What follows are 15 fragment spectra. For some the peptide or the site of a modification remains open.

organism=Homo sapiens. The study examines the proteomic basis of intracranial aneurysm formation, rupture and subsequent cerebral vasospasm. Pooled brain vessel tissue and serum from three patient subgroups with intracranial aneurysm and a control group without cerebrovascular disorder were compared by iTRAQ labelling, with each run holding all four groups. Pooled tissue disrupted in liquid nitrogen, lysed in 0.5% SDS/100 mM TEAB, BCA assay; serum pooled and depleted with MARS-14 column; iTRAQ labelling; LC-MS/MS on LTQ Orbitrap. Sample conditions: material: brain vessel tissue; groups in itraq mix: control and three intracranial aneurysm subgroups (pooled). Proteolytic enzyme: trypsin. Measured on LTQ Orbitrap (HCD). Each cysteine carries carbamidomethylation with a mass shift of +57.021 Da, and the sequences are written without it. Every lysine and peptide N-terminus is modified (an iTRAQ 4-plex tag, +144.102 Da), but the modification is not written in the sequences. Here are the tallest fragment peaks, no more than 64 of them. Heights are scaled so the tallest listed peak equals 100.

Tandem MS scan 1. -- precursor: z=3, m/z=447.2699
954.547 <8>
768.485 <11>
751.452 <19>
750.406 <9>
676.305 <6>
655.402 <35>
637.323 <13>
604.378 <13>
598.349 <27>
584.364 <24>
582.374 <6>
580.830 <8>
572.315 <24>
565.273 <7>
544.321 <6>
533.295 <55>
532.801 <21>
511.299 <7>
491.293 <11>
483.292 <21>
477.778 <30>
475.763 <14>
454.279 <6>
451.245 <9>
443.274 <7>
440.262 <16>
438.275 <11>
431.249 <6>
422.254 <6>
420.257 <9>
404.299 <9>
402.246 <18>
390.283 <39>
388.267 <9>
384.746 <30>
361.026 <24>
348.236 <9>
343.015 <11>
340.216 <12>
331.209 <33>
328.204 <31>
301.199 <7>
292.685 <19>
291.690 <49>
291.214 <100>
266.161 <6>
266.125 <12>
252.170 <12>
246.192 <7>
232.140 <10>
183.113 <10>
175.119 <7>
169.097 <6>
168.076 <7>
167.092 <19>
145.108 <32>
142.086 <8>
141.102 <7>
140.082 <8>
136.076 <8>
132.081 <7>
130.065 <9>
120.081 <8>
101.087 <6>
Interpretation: no confident match

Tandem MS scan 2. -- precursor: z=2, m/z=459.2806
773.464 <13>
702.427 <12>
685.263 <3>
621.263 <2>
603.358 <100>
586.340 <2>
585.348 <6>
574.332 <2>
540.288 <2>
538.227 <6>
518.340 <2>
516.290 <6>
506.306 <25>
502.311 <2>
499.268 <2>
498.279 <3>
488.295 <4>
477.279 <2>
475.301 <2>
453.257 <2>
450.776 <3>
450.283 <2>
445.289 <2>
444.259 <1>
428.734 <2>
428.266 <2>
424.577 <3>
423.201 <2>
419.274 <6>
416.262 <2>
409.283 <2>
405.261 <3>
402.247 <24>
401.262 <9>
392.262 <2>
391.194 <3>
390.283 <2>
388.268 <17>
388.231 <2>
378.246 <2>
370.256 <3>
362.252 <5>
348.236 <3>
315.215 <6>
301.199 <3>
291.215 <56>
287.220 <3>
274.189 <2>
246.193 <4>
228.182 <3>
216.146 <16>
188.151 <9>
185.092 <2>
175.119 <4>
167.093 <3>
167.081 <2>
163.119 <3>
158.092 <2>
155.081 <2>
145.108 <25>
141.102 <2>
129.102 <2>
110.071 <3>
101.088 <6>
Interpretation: AVSAPGK, less likely, 30%; ASVAPGK, less likely, 20%
The order of two neighbouring residues is in doubt.
Labelled peaks (first sequence): [(291.215, "y1 +K"), (348.236, "y2 +G"), (445.289, "y3 +P"), (603.358, "y5 +SA"), (702.427, "y6 +V"), (216.146, "b1 +A"), (315.215, "b2 +V"), (402.247, "b3 +S"), (274.189, "y1-NH3"), (428.266, "y3-NH3"), (585.348, "y5-H2O"), (188.151, "a1"), (287.220, "a2"), (450.283, "prec-H2O 2+"), (450.776, "prec-NH3 2+"), (155.081, "internal PG"), (145.108, "intact tag")]

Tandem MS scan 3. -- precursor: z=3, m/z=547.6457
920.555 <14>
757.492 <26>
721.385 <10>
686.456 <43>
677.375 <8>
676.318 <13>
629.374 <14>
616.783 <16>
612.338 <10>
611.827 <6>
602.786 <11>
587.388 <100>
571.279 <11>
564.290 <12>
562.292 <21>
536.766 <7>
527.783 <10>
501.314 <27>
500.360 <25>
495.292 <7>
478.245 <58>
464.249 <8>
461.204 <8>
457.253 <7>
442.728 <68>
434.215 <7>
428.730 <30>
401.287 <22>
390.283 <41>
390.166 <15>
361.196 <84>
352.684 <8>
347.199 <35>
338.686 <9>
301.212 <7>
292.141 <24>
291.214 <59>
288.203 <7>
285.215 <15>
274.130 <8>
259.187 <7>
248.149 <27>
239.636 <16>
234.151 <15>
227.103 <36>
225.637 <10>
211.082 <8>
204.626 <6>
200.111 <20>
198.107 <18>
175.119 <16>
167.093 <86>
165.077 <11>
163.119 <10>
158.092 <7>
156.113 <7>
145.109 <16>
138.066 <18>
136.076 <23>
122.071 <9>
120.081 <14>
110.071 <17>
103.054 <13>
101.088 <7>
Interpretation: unassigned

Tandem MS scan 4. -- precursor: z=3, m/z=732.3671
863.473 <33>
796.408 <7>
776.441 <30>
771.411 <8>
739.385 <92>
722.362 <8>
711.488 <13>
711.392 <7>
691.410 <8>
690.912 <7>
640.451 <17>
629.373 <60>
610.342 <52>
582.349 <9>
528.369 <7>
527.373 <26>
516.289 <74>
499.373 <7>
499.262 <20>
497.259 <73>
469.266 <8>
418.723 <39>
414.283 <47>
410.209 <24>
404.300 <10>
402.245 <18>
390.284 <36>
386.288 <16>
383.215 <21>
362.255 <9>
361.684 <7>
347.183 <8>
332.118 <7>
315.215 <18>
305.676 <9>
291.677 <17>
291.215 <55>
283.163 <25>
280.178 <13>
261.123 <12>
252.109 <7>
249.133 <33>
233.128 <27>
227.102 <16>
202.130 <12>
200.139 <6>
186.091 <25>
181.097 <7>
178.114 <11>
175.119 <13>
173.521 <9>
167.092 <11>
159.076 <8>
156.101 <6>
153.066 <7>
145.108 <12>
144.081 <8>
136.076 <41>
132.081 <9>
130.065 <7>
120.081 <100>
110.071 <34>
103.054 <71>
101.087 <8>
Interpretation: no peptide assigned

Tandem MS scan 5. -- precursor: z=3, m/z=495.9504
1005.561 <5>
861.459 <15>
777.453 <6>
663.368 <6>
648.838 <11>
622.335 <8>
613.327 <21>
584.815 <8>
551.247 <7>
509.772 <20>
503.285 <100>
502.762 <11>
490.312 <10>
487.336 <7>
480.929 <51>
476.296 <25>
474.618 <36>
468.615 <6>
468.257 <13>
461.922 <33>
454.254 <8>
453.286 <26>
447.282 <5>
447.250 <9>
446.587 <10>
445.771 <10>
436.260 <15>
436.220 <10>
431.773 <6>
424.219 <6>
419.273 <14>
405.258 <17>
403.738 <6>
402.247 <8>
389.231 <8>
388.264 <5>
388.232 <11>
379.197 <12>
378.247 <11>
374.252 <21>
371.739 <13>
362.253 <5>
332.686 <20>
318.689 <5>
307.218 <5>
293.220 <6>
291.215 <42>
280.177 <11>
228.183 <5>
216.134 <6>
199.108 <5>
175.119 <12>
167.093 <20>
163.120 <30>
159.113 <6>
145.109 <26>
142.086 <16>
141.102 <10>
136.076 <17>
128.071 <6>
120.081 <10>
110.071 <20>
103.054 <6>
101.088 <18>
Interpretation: no reliable match

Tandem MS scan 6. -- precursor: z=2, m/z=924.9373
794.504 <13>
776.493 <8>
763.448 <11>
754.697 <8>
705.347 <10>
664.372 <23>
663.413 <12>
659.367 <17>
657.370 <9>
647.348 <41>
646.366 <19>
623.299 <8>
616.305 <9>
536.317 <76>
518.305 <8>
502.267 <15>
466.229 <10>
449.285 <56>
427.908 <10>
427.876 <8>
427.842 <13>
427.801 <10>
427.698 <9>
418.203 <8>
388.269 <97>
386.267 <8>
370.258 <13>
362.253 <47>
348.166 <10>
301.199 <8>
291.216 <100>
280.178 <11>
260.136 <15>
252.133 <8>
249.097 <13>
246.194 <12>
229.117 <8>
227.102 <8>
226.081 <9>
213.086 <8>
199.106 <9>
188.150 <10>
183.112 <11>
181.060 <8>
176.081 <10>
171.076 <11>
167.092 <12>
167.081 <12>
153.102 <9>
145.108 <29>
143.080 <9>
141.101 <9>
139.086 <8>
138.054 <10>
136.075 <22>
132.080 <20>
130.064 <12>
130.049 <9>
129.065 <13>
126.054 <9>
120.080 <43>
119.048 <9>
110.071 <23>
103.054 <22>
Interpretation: no reliable match

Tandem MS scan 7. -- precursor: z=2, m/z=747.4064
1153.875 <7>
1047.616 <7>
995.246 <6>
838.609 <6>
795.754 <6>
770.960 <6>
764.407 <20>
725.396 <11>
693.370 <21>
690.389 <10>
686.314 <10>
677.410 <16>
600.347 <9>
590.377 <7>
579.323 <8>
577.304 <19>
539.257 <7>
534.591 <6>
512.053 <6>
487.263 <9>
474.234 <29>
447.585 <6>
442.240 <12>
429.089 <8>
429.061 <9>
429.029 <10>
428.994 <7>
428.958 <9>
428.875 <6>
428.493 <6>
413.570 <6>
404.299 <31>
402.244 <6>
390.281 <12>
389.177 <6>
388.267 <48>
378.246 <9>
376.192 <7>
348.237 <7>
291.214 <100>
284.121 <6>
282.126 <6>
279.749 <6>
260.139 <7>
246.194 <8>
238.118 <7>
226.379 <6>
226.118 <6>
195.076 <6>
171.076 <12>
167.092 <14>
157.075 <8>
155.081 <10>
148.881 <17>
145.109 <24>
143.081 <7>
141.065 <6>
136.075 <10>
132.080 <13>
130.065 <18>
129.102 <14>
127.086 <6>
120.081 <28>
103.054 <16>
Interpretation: DVDETISWIK, highly likely, 85%
Labelled peaks: [(291.214, "y1 +K"), (404.299, "y2 +I"), (590.377, "y3 +W"), (677.410, "y4 +S"), (260.139, "b1 +D"), (474.234, "b3 +VD"), (686.314, "b5-H2O"), (145.109, "intact tag")]

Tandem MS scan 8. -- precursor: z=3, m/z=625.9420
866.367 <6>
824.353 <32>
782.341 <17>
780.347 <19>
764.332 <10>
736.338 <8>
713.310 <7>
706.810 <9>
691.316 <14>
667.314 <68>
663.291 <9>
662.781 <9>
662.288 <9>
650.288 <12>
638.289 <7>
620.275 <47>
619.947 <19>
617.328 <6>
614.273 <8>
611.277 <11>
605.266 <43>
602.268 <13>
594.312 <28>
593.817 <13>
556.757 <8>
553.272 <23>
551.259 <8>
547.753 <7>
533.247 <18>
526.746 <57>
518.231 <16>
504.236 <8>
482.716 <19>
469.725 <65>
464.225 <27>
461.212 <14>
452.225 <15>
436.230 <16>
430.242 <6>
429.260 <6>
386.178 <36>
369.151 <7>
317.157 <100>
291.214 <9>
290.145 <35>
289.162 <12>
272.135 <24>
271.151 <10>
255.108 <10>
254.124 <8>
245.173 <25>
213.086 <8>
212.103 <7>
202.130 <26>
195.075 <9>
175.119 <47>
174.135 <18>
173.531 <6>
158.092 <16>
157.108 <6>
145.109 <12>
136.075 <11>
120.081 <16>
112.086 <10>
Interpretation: no reliable match

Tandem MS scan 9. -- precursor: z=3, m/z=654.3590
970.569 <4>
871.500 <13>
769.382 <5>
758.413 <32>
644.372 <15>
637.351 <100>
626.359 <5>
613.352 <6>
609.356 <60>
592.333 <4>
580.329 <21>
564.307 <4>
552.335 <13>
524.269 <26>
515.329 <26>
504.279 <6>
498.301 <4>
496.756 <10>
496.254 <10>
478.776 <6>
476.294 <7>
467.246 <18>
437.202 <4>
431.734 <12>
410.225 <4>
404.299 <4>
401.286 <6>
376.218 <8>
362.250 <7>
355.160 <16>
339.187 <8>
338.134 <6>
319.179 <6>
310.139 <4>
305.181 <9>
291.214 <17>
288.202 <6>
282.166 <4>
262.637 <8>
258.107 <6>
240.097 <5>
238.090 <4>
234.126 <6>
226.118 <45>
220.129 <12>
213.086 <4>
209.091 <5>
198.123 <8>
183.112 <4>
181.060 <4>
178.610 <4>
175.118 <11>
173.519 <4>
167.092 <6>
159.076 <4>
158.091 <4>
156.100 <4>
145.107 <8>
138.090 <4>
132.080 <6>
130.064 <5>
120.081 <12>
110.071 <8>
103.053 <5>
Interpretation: no confident match

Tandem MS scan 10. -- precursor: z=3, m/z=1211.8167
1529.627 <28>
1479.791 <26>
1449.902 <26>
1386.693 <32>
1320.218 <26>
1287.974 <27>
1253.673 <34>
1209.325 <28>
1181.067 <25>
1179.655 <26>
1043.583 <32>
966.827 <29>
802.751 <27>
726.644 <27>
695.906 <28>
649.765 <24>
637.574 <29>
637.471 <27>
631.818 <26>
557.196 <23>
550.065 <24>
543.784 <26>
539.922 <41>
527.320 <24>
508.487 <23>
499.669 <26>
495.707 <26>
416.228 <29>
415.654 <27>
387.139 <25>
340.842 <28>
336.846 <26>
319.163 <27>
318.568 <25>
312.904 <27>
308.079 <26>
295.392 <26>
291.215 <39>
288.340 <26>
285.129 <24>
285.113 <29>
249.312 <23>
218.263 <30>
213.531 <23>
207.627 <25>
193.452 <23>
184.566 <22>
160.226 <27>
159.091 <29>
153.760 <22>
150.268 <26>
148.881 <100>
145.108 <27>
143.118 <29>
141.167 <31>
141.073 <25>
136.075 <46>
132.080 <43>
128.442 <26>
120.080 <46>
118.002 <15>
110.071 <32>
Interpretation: unassigned

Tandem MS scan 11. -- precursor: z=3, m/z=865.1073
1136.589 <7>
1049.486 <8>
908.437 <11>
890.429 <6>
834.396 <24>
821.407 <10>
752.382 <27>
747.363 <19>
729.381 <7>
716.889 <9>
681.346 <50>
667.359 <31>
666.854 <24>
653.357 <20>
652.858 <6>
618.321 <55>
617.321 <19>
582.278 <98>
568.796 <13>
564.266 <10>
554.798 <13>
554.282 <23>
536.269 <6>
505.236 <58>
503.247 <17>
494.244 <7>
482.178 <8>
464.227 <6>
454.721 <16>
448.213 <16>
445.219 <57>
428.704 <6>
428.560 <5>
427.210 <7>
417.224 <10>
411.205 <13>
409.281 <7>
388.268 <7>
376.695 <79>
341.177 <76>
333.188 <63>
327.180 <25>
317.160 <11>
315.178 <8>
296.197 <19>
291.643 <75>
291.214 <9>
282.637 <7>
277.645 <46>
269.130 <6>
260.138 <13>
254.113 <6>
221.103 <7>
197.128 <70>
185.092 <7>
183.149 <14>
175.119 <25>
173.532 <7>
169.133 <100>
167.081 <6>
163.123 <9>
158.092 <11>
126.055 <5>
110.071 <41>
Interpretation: YQTSQERVVDKHESVEQSR, less likely, 30%
Labelled peaks: [(175.119, "y1 +R"), (618.321, "y5"), (834.396, "y7 +ES"), (729.381, "y11 2+"), (752.382, "b5"), (1136.589, "b8 +ERV"), (568.796, "b8 2+"), (158.092, "y1-NH3"), (110.071, "Imm-H")]

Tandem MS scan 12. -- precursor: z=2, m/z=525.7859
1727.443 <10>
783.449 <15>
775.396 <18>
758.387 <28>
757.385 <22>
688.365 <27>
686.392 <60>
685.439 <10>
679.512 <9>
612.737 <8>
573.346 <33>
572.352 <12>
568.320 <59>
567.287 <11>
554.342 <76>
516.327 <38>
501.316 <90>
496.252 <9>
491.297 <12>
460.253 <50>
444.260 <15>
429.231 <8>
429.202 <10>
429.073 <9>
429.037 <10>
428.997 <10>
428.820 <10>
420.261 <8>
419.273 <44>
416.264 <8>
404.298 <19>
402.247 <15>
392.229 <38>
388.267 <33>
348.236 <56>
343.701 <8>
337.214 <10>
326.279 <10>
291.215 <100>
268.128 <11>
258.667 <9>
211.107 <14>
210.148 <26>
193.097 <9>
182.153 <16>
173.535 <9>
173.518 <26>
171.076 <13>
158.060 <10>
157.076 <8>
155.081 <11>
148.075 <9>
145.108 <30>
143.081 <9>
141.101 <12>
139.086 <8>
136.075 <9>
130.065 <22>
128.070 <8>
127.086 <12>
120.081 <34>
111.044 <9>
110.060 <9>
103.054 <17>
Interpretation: unknown

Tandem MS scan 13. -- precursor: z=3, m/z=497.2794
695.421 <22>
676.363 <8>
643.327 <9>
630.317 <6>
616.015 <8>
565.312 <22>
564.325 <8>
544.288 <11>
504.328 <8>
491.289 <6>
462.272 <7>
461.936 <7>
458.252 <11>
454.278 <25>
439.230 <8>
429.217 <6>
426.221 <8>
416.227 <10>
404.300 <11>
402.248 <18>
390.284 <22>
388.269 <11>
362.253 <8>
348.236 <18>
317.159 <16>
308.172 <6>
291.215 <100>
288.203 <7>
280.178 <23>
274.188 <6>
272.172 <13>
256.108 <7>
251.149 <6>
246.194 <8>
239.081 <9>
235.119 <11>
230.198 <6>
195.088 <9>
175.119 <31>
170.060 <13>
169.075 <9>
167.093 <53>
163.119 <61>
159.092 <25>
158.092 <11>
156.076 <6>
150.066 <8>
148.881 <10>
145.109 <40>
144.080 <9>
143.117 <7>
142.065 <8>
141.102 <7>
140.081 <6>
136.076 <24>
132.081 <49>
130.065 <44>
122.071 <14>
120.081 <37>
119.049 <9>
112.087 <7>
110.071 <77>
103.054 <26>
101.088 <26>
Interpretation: not identified

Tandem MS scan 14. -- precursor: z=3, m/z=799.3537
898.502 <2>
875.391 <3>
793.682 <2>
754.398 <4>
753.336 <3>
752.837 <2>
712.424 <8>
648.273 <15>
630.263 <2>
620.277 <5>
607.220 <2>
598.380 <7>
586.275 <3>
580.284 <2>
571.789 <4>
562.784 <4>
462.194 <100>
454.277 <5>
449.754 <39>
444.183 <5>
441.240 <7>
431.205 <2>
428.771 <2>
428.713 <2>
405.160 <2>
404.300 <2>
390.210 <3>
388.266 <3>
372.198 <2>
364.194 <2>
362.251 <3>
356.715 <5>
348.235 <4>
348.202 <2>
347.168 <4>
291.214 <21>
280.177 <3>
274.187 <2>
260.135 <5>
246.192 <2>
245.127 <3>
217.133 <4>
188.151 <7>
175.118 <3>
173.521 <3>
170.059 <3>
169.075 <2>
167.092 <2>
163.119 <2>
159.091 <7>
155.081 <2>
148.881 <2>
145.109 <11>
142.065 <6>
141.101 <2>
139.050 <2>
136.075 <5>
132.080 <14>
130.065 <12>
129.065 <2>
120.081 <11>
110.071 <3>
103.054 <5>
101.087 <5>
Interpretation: no confident match

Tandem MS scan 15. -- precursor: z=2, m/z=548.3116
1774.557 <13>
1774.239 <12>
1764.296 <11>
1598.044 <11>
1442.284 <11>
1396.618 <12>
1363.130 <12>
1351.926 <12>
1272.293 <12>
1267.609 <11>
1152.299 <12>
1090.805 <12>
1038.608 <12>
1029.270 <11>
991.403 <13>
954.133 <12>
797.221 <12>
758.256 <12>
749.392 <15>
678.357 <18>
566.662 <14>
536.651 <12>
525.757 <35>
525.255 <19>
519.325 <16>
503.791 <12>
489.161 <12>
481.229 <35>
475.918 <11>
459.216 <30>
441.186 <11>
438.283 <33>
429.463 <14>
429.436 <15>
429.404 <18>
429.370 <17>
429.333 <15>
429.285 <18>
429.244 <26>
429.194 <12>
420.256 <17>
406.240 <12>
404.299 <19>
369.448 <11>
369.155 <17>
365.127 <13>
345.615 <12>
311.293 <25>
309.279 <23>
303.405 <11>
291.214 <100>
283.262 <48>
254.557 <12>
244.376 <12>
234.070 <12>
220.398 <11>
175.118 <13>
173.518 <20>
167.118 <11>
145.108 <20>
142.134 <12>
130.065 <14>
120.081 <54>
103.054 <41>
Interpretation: not identified